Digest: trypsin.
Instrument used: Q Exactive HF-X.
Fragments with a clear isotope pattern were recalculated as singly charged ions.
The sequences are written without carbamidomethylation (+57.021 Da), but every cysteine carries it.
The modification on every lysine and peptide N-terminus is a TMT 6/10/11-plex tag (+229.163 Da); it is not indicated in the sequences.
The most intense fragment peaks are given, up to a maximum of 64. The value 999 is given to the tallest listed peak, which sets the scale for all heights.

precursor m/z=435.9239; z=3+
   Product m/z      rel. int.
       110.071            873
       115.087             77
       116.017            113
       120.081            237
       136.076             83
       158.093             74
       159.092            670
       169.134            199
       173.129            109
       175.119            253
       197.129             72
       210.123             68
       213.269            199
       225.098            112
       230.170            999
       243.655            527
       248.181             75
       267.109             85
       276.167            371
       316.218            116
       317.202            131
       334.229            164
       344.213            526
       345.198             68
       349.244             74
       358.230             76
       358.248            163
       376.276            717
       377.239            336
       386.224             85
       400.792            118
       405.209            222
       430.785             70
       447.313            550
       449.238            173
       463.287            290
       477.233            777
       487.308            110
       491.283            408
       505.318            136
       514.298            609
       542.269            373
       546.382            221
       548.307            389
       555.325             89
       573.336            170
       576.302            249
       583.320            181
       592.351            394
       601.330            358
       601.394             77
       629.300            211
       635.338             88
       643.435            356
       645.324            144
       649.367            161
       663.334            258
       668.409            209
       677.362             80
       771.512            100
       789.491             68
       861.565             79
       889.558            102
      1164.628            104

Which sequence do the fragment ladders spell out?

Precursor m/z 435.9239, charge 3+, neutral mass 1304.750 Da.

y fragments, read from the C-terminus, starting with one water and one proton (19.018):
y2 447.313: +428.295 = possibly A + K(+229.16)
y3 546.382: +99.069 = V
y4 643.435: +97.053 = P
Between the last y ion and the whole peptide (MH+): 662.32 = a stretch that the mass alone does not identify

Start at 1.007 (a proton) and follow the b series from the N-terminus:
b1 317.202: +316.195 = S with the terminal +229.16
b2 477.233: +160.031 = C(+57.02)
b3 576.302: +99.069 = V
b4 663.334: +87.032 = S

Result: SCVSPV<gap 428.295>, incomplete where a mass is shown.

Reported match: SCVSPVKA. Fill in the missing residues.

Gap 428.295 -> K[+229.1629]A (428.295)
The peptide's calculated mass is 1304.753 Da.

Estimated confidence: 99%
Marked peaks: 230.170 (intact tag) | 477.233 (b2) | 447.313 (y2) | 548.307 (a3) | 643.435 (y4) | 663.334 (b4) | 576.302 (b3) | 546.382 (y3) | 449.238 (a2) | 645.324 (b4-H2O) | 317.202 (b1) | 635.338 (a4)